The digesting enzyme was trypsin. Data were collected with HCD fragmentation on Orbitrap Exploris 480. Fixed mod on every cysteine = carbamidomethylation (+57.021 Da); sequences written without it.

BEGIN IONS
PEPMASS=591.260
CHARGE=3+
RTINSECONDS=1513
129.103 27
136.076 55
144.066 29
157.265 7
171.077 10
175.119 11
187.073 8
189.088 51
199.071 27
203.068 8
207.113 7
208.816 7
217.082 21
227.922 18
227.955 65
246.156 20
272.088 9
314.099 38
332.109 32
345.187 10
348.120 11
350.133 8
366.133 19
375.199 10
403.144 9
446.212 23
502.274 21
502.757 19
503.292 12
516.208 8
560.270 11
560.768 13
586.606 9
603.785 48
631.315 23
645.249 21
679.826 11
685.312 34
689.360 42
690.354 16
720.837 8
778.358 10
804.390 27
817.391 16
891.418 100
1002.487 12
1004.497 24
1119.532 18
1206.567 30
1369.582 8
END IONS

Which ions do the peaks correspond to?
| m/z | ion |
|---|---|
| 136.076 | imm(Y) |
| 175.119 | y1 |
| 187.073 | int. DA |
| 189.088 | a2 |
| 199.071 | b2-H2O |
| 203.068 | int. SD |
| 217.082 | b2 |
| 246.156 | y2 |
| 314.099 | b3-H2O |
| 332.109 | b3 |
| 345.187 | y6++ |
| 348.120 | int. YSD-H2O |
| 350.133 | int. DAY |
| 366.133 | int. YSD |
| 375.199 | y3 |
| 403.144 | b4 |
| 446.212 | y8++ |
| 502.757 | y9++ |
| 503.292 | y4 |
| 560.270 | y10++ |
| 560.768 | y10++ isotope |
| 603.785 | y11++ |
| 685.312 | y12++ |
| 689.360 | y6 |
| 720.837 | y13++ |
| 778.358 | y14++ |
| 804.390 | y7 |
| 891.418 | y8 |
| 1004.497 | y9 |
| 1119.532 | y10 |
| 1206.567 | y11 |

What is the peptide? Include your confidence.
DTDAYSDLSDGEKEAR
Confidence: near certain, 99%

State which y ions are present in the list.
y1, y2, y3, y4, y6, y7, y8, y9, y10, y11, y12, y13 and y14.